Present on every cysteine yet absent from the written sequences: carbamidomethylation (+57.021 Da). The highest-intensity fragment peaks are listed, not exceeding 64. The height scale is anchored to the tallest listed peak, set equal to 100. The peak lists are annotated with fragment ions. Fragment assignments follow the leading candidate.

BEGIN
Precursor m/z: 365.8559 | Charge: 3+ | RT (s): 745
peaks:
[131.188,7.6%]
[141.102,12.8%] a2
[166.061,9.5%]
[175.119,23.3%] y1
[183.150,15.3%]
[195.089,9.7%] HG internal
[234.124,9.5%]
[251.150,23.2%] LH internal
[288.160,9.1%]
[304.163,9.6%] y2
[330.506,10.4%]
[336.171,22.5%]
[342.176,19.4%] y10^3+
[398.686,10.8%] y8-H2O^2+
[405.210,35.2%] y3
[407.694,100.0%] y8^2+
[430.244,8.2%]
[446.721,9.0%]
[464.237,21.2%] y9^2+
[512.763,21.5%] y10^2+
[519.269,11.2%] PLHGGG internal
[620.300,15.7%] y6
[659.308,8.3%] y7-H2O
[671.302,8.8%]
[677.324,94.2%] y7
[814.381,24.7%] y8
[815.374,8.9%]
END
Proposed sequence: APLHGGGTTER [very high, 99%]
PTMs: none
Calculated mass: 1094.5469 Da
Precursor mass error: -0.9 ppm
Cleavages seen: 8 of 10
Organism: Ramazzottius varieornatus
Observed mass: 1094.546 Da
Residues whose order the peaks leave open: G6-T8

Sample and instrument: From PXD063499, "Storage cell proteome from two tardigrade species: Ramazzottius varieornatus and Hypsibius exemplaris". Organisms in this study: Ramazzottius varieornatus and Hypsibius exemplaris. Sample details: material: storage cells; treatment: starved 48 h. The peptides come from proteins digested with trypsin. Spectra were recorded on Orbitrap Exploris 480 using HCD fragmentation.